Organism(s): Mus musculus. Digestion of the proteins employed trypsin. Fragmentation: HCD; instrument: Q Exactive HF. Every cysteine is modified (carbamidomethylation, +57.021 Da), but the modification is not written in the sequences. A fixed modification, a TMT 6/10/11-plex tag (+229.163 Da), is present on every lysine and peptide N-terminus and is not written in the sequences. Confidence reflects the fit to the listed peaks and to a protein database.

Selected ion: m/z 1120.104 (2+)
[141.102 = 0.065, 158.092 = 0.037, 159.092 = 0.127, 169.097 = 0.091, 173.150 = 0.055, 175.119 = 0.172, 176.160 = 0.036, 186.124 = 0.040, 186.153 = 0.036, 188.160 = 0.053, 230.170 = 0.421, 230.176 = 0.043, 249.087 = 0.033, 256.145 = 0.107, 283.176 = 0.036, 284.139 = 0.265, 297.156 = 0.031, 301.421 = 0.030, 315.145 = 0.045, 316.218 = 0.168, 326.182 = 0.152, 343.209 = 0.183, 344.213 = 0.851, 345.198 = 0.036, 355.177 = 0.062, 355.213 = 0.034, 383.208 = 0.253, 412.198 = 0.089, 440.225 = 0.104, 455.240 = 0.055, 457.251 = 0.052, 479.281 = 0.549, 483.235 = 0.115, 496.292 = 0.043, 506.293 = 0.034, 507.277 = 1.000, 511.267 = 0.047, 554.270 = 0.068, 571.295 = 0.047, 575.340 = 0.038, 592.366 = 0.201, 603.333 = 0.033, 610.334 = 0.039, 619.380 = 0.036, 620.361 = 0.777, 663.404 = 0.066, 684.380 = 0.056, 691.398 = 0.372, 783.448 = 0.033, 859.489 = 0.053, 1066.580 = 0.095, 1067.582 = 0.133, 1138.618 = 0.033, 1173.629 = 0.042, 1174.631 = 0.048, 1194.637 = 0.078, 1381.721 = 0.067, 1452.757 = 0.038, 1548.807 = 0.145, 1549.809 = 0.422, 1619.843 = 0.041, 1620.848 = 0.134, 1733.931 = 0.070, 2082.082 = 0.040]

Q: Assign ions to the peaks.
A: y1 = 175.119; y3 = 343.209; y4 = 457.251; y5 = 571.295; y6 = 684.380; y7 = 783.448; y9 = 1066.580; y11 = 1194.637; y14 = 1548.807; y15 = 1619.843; b1 = 344.213; b2 = 507.277; b3 = 620.361; b4 = 691.398; b6 = 859.489; b9 = 1173.629; y1-NH3 = 158.092; y3-NH3 = 326.182; y4-NH3 = 440.225; y5-NH3 = 554.270; b3-NH3 = 603.333; a1 = 316.218; a2 = 479.281; a3 = 592.366; a4 = 663.404; AP-CO internal = 141.102; AP internal = 169.097; PW-CO internal = 256.145; PW internal = 284.139; AWG internal = 315.145; PAW internal = 355.177; PWV internal = 383.208; PAWG internal = 412.198; PAWGA internal = 483.235; PWVI internal = 496.292; PWVIN internal = 610.334; immonium W = 159.092; tag ion = 230.170; b9 iso1 = 1174.631

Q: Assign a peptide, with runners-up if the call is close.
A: NYLAPAWGAPWVINNPAR
Estimated probability: 99%
Close rivals: -

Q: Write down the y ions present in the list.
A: y1, y3, y4, y5, y6, y7, y9, y11, y14 and y15.